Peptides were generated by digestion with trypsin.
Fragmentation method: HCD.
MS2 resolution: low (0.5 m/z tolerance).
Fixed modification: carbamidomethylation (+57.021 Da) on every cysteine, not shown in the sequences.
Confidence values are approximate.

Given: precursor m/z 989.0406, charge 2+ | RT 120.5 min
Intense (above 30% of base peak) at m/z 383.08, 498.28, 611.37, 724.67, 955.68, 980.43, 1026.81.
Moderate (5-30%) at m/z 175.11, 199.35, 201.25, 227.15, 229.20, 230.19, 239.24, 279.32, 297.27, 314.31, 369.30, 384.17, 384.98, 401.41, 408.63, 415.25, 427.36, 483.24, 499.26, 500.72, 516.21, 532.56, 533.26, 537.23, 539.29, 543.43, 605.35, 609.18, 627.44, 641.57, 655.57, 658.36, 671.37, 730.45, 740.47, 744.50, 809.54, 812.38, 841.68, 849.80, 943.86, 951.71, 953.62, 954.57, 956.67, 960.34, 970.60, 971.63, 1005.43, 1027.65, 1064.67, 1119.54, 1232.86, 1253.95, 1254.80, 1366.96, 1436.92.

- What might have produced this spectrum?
  (pyro)-QSVAELLNIAPGAVLNTQR (0.99)

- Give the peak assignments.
  175.11: y1, 730.45: y6, 955.68: y9, 1026.81: y10, 1253.95: y12, 627.44: y12++, 1366.96: y13, 199.35: b2, 369.30: b4, 498.28: b5, 611.37: b6, 724.67: b7, 951.71: b9, 841.68: y8-NH3, 980.43: p-H2O++, 499.26: b5 13C, 956.67: y9 13C, 1027.65: y10 13C, 1254.80: y12 13C

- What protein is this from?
  Outer membrane protein (DR_0379, Q9RXD5), residues 117 to 135.

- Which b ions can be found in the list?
  b2, b4, b5, b6, b7 and b9.

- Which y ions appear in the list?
  y1, y6, y9, y10, y12 and y13.

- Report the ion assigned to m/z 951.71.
  At m/z 951.71: b9, corresponding to the first 9 residues (QSVAELLNI), charge 1+.